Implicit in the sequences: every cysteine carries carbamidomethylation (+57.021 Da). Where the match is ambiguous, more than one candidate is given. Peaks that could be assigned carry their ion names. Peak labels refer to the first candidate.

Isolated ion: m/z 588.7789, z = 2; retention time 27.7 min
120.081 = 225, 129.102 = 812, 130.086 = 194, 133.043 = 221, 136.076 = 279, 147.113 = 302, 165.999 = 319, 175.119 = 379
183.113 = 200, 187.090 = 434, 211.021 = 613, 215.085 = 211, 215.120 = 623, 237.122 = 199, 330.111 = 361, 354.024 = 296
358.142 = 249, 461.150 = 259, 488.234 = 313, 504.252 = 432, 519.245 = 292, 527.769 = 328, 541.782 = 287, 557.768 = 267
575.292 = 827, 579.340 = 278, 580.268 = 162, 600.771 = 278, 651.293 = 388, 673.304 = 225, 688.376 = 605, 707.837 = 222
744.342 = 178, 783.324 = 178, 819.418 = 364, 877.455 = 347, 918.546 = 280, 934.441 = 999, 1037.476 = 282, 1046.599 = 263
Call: unknown

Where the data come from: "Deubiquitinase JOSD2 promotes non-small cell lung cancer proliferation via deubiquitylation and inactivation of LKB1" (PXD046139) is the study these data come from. Organism(s): Homo sapiens. The study asks how the deubiquitinase JOSD2 promotes non-small cell lung cancer growth, and it identifies LKB1 as a substrate whose kinase activity JOSD2 suppresses. Experimental condition: material: cell lysate affinity pull-down. The enzyme used for digestion was trypsin. Fragmentation: HCD; instrument: Q Exactive Plus.